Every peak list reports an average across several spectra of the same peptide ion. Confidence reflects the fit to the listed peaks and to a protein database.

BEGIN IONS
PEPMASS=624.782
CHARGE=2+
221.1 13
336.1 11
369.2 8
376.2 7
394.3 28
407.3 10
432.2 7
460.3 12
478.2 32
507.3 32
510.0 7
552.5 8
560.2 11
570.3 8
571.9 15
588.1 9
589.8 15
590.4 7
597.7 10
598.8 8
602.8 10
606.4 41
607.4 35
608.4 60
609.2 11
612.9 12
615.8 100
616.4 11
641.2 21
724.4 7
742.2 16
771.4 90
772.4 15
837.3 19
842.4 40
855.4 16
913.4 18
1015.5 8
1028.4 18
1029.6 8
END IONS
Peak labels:
221.1  b2
336.1  b3
376.2  y3-H2O
394.3  y3
407.3  b4
478.2  b5
507.3  y4
590.4  y5-H2O
608.4  y5
615.8  precursor-H2O^2+
641.2  b6
724.4  b7-H2O
742.2  b7
771.4  y6
772.4  y6 iso1
837.3  b8-H2O
842.4  y7
855.4  b8
913.4  y8
1015.5  b9
1028.4  y9
1029.6  y9 iso1
Putative peptide: GYDAAYTIC[+57.0215]SK, 99%
Modified residues: carbamidomethylation on C9
Chemical formula: C54H81N13O19S
Calculated monoisotopic mass: 1247.5492 Da
Protein: Small ribosomal subunit protein uS11m (mrps18, O13882)
Organism: Schizosaccharomyces pombe
Residues the ladder does not order: G1-Y2, S10-K11

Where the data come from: The sample was obtained from Schizosaccharomyces pombe. The peptide ions were fragmented by CID. Fragments were measured at unit resolution, so match them within 0.5 m/z.